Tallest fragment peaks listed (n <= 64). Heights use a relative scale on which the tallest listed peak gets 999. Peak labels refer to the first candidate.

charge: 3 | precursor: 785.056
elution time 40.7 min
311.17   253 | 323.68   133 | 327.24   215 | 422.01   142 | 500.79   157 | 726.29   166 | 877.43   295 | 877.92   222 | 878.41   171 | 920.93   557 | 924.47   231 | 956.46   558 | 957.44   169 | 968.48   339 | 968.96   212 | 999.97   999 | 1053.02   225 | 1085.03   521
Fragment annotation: 726.29 y6; 877.43 y15(2+); 920.93 y16(2+); 956.46 y17(2+); 999.97 y18(2+); 1085.03 y20(2+)
Suggested sequence: LAGLSASGILC(+57.02)ELVKDDGTM(+15.99)MR
Confidence in the match: weak, 45%
Competing matches: LAGLSASGILC(+57.02)ELVKDDGTMM(+15.99)R (weak, 45%)
The site of the modification is ambiguous.
From protein: 3,4-dihydroxy-2-butanone 4-phosphate synthase (ribB, A0AAE6G099); Organism: Myxococcus xanthus

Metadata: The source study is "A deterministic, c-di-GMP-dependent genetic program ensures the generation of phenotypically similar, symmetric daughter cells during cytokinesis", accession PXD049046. Source organism: Myxococcus xanthus. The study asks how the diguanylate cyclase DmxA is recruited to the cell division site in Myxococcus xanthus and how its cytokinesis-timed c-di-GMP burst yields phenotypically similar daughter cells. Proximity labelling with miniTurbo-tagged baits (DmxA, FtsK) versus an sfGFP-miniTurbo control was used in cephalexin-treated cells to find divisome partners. Conditions of this sample: material: cells; treatment: biotin 100 µM and cephalexin 35 µg/ml; time: 4 h; medium: 1% CTT liquid medium; extract: streptavidin enrichment of biotinylated proteins, on-bead tryptic digest. Protease: trypsin. The mass spectrometer used was Orbitrap Exploris 480, with HCD as the fragmentation method.